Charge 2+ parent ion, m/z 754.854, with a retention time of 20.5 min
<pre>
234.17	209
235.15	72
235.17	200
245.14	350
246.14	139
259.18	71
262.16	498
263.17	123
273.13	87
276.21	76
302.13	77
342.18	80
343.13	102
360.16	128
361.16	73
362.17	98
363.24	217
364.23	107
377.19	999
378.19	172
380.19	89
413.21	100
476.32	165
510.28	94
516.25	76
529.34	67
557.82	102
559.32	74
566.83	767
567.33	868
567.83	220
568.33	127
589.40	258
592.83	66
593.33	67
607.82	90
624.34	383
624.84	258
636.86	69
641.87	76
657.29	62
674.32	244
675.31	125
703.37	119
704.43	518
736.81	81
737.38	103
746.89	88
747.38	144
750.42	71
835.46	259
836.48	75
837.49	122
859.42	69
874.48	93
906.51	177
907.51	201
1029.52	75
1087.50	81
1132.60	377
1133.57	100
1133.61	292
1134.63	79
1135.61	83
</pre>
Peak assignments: 276.21 y2, 363.24 y3, 476.32 y4, 589.40 y5, 704.43 y6, 835.46 y7, 906.51 y8, 1132.60 y10, 566.83 y10++, 624.34 y11++, 262.16 b2, 377.19 b3, 674.32 b6, 259.18 y2-NH3, 245.14 b2-NH3, 360.16 b3-NH3, 657.29 b6-NH3, 234.17 a2, 378.19 b3 iso1, 675.31 b6 iso1, 836.48 y7 iso1, 1133.57 y10 iso1
Best match: NFDPEAMDLLSTR (near certain)
PTMs: none
Formula: C64H101N17O23S
Calculated mass: 1507.6977 Da
Intensity explained: 54%
From protein: Vacuole membrane protein HFL1 (HFL1, P36142)
Position in protein: 315-327
Species: Saccharomyces cerevisiae
Precursor neutral mass: 1507.693 Da
Order taken from the database: N1-F2, P4-E5, T12-R13

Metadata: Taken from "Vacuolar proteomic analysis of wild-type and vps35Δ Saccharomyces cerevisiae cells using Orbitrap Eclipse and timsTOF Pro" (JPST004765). Origin (species): Saccharomyces cerevisiae. Sample details: strain: BY4741; material: isolated vacuoles; genotype: vps35 deletion; time: stationary phase. The digest was prepared with trypsin. Fragments were measured at unit resolution, so match them within 0.5 m/z.